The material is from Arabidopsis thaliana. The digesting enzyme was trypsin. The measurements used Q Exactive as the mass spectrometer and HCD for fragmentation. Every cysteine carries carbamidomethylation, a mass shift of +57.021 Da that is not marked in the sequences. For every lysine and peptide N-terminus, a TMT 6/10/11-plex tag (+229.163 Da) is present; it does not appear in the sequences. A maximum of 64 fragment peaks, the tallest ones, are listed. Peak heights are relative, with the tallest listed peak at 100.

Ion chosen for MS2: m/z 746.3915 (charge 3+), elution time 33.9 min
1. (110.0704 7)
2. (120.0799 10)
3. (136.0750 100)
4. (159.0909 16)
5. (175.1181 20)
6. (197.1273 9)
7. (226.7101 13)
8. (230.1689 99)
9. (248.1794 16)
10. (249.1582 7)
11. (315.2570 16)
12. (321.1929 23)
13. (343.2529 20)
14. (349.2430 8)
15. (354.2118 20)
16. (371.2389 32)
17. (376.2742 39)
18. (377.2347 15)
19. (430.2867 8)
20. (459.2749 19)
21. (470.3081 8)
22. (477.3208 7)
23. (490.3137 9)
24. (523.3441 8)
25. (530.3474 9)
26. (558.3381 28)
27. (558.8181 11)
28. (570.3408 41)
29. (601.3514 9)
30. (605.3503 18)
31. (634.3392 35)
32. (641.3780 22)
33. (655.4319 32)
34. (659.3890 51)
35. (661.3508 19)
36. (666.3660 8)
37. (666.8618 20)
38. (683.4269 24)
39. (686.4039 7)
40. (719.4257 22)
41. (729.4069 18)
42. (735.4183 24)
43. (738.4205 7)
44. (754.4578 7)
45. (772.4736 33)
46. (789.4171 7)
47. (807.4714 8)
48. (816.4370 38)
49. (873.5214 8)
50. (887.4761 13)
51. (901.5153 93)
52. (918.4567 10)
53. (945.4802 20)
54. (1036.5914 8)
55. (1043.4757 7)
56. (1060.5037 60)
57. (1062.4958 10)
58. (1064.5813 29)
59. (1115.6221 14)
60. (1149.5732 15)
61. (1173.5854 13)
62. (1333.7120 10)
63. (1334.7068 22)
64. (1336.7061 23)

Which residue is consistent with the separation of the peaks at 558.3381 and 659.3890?
The step is 101.0509; threonine (T) has residue mass 101.0477 and matches it.

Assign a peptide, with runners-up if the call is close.
#1 TQVTIEYIN(deam)ESGAMVPVR - high

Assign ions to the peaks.
136.0750  Imm-Y
175.1181  y(1)
197.1273  VP internal
230.1689  tag ion
354.2118  y(3)-NH3
371.2389  y(3)
459.2749  b(2)
470.3081  y(4)
530.3474  a(3)
558.3381  b(3)
601.3514  y(5)
641.3780  b(4)-H2O
659.3890  b(4)
729.4069  y(7)
754.4578  b(5)-H2O
772.4736  b(5)
816.4370  y(8)
873.5214  a(6)
901.5153  b(6)
945.4802  y(9)
1036.5914  a(7)
1043.4757  y(10)-NH3
1060.5037  y(10)
1064.5813  b(7)
1173.5854  y(11)